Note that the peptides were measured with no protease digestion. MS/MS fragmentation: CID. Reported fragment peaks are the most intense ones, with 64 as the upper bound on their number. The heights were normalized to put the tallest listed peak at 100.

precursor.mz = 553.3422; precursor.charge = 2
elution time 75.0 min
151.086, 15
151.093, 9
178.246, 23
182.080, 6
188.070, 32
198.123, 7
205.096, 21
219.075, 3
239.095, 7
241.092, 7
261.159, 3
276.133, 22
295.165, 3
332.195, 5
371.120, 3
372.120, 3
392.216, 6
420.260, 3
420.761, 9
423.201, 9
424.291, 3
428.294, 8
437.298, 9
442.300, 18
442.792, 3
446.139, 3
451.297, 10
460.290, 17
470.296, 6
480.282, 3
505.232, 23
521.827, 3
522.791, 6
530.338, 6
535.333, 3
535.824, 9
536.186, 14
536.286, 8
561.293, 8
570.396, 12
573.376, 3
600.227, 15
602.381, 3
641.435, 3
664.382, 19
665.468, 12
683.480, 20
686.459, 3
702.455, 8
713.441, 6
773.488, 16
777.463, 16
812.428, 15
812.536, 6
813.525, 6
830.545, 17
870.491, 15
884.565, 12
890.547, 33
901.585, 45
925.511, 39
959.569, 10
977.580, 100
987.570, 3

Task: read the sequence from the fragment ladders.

The neutral mass is 1104.670 Da for the 2+ precursor at m/z 553.3422.

Here is the y series, read from the C-terminus and starting from water plus a proton (19.018):
y1 205.096: +186.078 = W
y2 276.133: +71.037 = A
y3 423.201: +147.068 = F
y4 536.286: +113.085 = L/I
y5 664.382: +128.096 = K
y6 777.463: +113.081 = L/I
y7 890.547: +113.084 = L/I
y8 977.580: +87.033 = S
Remainder from the last y ion to MH+: 128.10 = K

b ladder (N-terminus first), start = proton (1.007):
b 442.300: +441.293 = residues left unassigned
b 570.396: +128.096 = K
b 683.480: +113.084 = L/I
b 830.545: +147.065 = F
b 901.585: +71.040 = A
Spacing between the final b ion and MH+ minus water: 186.08 = W

The assignment is KSLLKIFAW, and calculation gives its mass as 1104.670 Da. The steps do not tell L from I, so the letters chosen there are not shown by the ladders.

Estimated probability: 99%
Matched peaks: 205.096 = y1, 276.133 = y2, 423.201 = y3, 536.286 = y4, 664.382 = y5, 777.463 = y6, 890.547 = y7, 977.580 = y8, 442.300 = b4, 570.396 = b5, 683.480 = b6, 830.545 = b7, 901.585 = b8, 451.297 = b8++, 959.569 = y8-H2O, 198.123 = b2-H2O, 424.291 = b4-H2O, 665.468 = b6-H2O, 812.536 = b7-H2O, 813.525 = b7-NH3, 884.565 = b8-NH3, 261.159 = internal-IF, 332.195 = internal-IFA, 460.290 = internal-KIFA